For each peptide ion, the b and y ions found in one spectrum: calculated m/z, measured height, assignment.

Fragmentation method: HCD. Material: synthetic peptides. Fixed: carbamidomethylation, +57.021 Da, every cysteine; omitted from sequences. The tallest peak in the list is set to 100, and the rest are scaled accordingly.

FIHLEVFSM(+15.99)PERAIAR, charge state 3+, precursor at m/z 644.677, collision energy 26
175.119	3	y(1)
261.160	5	b(2)
398.219	59	b(3)
406.741	3	y(7)²⁺
480.258	3	y(8)²⁺
511.303	16	b(4)
523.774	4	y(9)²⁺
597.308	17	y(10)²⁺
640.345	11	b(5)
646.843	30	y(11)²⁺
711.364	88	y(12)²⁺
767.906	100	y(13)²⁺
787.395	3	b(13)²⁺
836.435	58	y(14)²⁺
879.456	4	b(15)²⁺
886.482	9	b(7)

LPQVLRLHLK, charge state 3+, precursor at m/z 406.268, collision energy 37
147.113	100	y(1)
211.144	8	b(2)
260.197	62	y(2)
354.232	4	b(6)²⁺
397.256	20	y(3)
438.271	9	b(4)
439.800	18	y(7)²⁺
479.303	11	b(8)²⁺
503.830	30	y(8)²⁺
510.340	11	y(4)
552.356	28	y(9)²⁺
666.441	14	y(5)
707.456	35	b(6)
779.525	55	y(6)
878.593	96	y(7)
957.599	10	b(8)
1006.652	53	y(8)

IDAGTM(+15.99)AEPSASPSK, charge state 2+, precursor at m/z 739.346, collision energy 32
147.113	6	y(1)
229.118	33	b(2)
234.145	7	y(2)
300.155	8	b(3)
331.198	62	y(3)
418.230	23	y(4)
489.267	5	y(5)
510.737	5	y(10)²⁺
561.261	6	y(11)²⁺
605.260	3	b(6)
625.290	3	y(13)²⁺
673.352	100	y(7)
802.394	19	y(8)
805.340	4	b(8)
873.431	35	y(9)
1020.467	22	y(10)
1121.514	5	y(11)
1178.536	11	y(12)
1249.573	8	y(13)
1364.600	4	y(14)

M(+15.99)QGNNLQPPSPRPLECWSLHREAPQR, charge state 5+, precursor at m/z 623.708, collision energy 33
175.119	6	y(1)
276.101	5	b(2)
333.123	1	b(3)
378.709	1	y(6)²⁺
400.230	1	y(3)
427.227	1	y(10)³⁺
447.166	5	b(4)
447.239	3	y(7)²⁺
471.267	3	y(4)
503.781	3	y(8)²⁺
547.297	9	y(9)²⁺
561.209	35	b(5)
600.310	2	y(5)
640.336	5	y(10)²⁺
674.293	9	b(6)
678.015	5	y(16)³⁺
707.025	3	y(17)³⁺
720.352	7	y(11)²⁺
739.376	37	y(18)³⁺
771.727	100	y(19)³⁺
784.873	1	y(12)²⁺
802.351	2	b(7)
814.413	7	y(20)³⁺
852.108	1	y(21)³⁺
889.941	2	y(14)²⁺

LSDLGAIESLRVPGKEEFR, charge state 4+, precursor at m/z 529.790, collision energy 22
175.119	1	y(1)
201.123	30	b(2)
316.150	16	b(3)
322.187	2	y(2)
410.903	1	y(10)³⁺
429.234	7	b(4)
431.725	2	y(7)²⁺
439.914	2	y(11)³⁺
451.230	1	y(3)
482.928	3	y(12)³⁺
486.256	1	b(5)
520.623	7	y(13)³⁺
544.302	11	y(14)³⁺
557.293	4	b(6)
559.309	2	y(9)²⁺
563.309	77	y(15)³⁺
580.273	1	y(4)
601.004	26	y(16)³⁺
615.851	2	y(10)²⁺
639.346	100	y(17)³⁺
659.367	5	y(11)²⁺
668.357	71	y(18)³⁺
670.377	1	b(7)
723.889	9	y(12)²⁺
780.431	5	y(13)²⁺
815.949	2	y(14)²⁺
844.460	9	y(15)²⁺
862.442	1	y(7)

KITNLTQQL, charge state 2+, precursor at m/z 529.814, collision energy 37
132.102	100	y(1)
242.186	23	b(2)
260.160	38	y(2)
336.208	8	b(6)²⁺
343.234	34	b(3)
388.219	3	y(3)
457.277	69	b(4)
489.267	3	y(4)
570.361	100	b(5)
671.409	56	b(6)
799.467	39	b(7)
927.526	9	b(8)

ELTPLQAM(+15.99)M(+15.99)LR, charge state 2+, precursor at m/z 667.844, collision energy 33
175.119	10	y(1)
243.134	46	b(2)
288.203	4	y(2)
344.182	9	b(3)
391.188	5	y(6)²⁺
435.238	5	y(3)
441.234	1	b(4)
447.730	8	y(7)²⁺
496.257	100	y(8)²⁺
546.781	23	y(9)²⁺
554.318	1	b(5)
582.274	11	y(4)
653.311	31	y(5)
753.414	1	b(7)
781.370	40	y(6)
894.454	13	y(7)
991.506	38	y(8)
1092.554	5	y(9)